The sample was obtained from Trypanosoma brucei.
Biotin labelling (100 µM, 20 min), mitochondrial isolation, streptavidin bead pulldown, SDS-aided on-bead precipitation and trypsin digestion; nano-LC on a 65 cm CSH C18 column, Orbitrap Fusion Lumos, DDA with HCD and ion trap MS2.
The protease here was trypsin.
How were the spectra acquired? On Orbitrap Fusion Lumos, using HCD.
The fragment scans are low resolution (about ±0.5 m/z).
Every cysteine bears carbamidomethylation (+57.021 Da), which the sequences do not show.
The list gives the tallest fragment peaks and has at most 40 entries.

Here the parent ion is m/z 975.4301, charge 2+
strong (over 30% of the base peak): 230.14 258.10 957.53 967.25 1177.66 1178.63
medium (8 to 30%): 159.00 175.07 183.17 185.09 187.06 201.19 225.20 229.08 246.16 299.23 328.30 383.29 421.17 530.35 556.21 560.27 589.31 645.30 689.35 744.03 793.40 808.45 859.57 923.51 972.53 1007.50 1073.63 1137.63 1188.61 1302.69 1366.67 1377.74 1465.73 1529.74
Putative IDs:
1) WAYYNDTLDYDM(ox)HVK	very strong
Modified residues: oxidation on M12; Theoretical neutral mass: 1948.8302 Da; Error: +7.9 ppm; Bonds covered: 10 of 14
Interpreted peaks:
246.16 → y2
383.29 → y3
530.35 → y4
645.30 → y5
808.45 → y6
923.51 → y7
1137.63 → y9
1366.67 → y11
1529.74 → y12
258.10 → b2
421.17 → b3
230.14 → a2